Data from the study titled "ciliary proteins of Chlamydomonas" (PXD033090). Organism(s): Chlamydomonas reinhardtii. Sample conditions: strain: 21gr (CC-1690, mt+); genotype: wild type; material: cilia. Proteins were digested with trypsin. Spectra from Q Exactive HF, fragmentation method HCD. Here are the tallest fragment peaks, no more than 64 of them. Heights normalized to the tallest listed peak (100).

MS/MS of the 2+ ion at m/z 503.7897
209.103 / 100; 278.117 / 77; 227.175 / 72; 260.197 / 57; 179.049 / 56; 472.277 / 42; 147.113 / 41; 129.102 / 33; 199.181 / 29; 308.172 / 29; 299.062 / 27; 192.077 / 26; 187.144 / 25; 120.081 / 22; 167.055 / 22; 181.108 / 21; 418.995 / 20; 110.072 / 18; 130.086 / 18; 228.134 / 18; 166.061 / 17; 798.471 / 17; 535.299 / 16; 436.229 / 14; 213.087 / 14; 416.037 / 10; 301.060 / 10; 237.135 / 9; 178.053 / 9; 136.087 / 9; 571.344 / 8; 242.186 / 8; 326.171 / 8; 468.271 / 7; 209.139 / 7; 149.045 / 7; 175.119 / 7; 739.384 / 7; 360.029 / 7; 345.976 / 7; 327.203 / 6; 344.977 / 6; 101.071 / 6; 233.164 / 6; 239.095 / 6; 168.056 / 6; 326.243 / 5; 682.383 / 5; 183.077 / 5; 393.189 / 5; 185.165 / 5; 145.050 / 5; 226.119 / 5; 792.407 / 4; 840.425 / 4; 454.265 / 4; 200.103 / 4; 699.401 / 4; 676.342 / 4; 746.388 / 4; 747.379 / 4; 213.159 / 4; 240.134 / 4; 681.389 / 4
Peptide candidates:
#1 AHVQVPDLK, 99%
Theoretical neutral mass: 1005.5607 Da
Precursor error: +4.1 ppm
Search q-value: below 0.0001
Protein: Uncharacterized protein (CHLRE_01g025400v5, A0A2K3E6E5)
Protein positions: 1745-1753
Taxon: Chlamydomonas reinhardtii
Neutral mass: 1005.565 Da
Stretches of unproven order: P6-D7
Fragment matches: 209.103 is b2, 260.197 is y2, 472.277 is y4, 147.113 is y1, 129.102 is y1-18, 308.172 is b3, 181.108 is a2, 110.072 is immonium H, 130.086 is y1-17, 798.471 is y7, 535.299 is b5, 436.229 is b4, 571.344 is y5, 242.186 is y2-18, 326.171 is int PDL, 468.271 is y8^2, 327.203 is int VQV, 101.071 is immonium Q, 682.383 is y6-17, 454.265 is y4-18, 699.401 is y6, 747.379 is b7, 681.389 is y6-18